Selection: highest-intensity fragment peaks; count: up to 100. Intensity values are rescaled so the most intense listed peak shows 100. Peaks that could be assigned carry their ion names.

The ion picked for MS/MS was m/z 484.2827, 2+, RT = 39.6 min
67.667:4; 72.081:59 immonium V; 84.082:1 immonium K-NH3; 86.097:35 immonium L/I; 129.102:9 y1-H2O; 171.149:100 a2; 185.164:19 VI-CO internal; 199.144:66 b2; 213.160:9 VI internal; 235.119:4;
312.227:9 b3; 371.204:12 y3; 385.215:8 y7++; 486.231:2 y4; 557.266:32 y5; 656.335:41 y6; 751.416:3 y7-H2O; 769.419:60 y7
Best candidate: VVIVADHSK [99%]
PTMs: none
Precursor mass error: +1.0 ppm
Bond coverage: 5 of 8

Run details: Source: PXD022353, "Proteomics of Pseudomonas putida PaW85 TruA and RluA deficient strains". Sample source (organism): Pseudomonas putida KT2440. Experimental condition: strain: PaW85 (KT2440 isogenic); material: whole cells; genotype: wild type; medium: M9 glucose + casamino acids; time: mid-log phase. Proteolytic enzyme: trypsin. Note that the instrument was LTQ Orbitrap XL.